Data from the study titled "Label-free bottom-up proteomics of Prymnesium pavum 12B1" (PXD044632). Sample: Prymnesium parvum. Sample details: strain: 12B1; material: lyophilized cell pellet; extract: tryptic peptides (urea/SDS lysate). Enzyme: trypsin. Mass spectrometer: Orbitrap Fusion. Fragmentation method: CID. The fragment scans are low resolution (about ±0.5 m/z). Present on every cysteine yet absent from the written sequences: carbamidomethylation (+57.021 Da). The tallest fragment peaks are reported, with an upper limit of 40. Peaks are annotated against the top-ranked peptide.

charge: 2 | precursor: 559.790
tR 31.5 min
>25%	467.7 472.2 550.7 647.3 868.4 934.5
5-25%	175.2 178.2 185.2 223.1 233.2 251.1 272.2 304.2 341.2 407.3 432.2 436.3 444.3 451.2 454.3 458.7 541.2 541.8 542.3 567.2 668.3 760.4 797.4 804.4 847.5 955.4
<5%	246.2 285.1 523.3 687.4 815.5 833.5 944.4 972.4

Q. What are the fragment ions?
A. 175.2 y1; 304.2 y2; 432.2 y3; 647.3 y5; 760.4 y6; 847.5 y7; 934.5 y8; 467.7 y8++; 185.2 b2; 272.2 b3; 472.2 b5; 687.4 b7; 815.5 b8; 944.4 b9; 542.3 y4-H2O; 458.7 y8-H2O++; 341.2 b4-H2O; 454.3 b5-H2O; 541.2 b6-H2O; 797.4 b8-H2O; 444.3 a5; 550.7 parent-H2O++

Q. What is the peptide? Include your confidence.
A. ALSSLSQQER - 99%

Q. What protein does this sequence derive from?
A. Uncharacterized protein (AB1Y20_012121, A0AB34INM3), residues 219 to 228.